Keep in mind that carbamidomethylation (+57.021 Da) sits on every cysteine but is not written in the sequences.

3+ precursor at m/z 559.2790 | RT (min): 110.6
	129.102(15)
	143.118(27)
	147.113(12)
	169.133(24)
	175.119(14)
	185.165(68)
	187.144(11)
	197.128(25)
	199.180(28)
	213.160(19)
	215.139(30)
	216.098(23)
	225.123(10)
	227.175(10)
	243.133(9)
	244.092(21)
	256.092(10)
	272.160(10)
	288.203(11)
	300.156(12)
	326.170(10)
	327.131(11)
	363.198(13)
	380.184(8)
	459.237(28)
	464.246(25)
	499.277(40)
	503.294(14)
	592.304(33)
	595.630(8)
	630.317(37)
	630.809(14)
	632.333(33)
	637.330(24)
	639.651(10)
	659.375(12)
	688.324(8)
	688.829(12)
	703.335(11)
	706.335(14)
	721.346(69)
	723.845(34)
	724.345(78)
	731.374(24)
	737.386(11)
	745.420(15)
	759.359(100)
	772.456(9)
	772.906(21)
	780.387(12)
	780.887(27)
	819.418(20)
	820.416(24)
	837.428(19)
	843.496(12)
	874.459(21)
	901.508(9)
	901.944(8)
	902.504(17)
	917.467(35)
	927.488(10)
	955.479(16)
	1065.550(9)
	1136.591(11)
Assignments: 175.119 (y1+), 363.198 (y3+), 464.246 (y4+), 592.304 (y5+), 721.346 (y6+), 820.416 (y7+), 917.467 (y8+), 459.237 (y8++), 499.277 (b4+), 630.317 (b5+), 759.359 (b6+), 380.184 (b6++), 955.479 (b8+), 703.335 (y6-H2O+), 927.488 (a8+), 326.170 (internal EPV)
Peptide matches:
1) RGWVMEPVEQTTSR 99%
Modifications: none | Theoretical neutral mass: 1674.8148 Da | Share of listed intensity explained: 35% | Bond coverage: 9 of 13 | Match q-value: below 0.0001 | Measured neutral mass: 1674.815 Da | Order taken from the database: R1-V4, T12-S13

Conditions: Experimental condition: organism: Synechococcus; treatment: uninfected. Digestion protease: trypsin. The instrument in this experiment was Q Exactive; ions were fragmented by HCD.